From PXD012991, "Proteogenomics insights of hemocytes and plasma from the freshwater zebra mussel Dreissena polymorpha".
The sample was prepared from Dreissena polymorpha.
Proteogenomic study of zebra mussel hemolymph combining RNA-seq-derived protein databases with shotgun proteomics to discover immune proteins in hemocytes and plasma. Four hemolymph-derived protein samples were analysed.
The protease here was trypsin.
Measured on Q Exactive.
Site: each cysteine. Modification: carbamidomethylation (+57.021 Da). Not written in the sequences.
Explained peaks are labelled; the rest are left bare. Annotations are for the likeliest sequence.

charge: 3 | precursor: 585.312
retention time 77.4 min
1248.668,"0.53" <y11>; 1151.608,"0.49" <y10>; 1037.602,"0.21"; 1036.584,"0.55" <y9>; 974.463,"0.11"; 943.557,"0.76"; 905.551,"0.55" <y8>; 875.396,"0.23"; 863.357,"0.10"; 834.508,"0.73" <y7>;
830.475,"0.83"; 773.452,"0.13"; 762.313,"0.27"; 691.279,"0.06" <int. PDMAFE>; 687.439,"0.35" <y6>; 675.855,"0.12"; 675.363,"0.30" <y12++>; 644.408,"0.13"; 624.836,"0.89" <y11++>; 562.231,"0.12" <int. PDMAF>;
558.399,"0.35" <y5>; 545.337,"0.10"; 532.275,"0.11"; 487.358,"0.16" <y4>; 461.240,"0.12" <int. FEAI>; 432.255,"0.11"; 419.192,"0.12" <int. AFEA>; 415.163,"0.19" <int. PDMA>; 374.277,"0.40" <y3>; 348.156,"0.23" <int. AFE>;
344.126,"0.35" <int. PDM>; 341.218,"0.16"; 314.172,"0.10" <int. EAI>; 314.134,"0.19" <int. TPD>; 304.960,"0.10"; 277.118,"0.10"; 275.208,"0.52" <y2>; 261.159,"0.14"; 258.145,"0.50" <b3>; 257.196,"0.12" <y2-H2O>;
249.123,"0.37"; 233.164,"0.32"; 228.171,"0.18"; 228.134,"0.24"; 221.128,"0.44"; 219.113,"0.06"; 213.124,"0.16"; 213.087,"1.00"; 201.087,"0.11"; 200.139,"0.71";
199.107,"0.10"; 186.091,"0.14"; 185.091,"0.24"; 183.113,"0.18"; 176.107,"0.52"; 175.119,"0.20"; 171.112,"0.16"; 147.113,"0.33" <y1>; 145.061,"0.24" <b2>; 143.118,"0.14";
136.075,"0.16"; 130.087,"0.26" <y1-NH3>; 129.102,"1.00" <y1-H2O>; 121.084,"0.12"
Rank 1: SGLFTPDMAFEAIVKK (confidence 0.99)
Modifications: none
Chemical formula: C81H128N18O23S
Cleavages seen: 14 of 15
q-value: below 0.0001
Source protein: dynamin GTPase (DPMN_149681, A0A9D4J4X5)
Protein positions: 346-361
Organism: Dreissena polymorpha
Precursor neutral mass: 1752.914 Da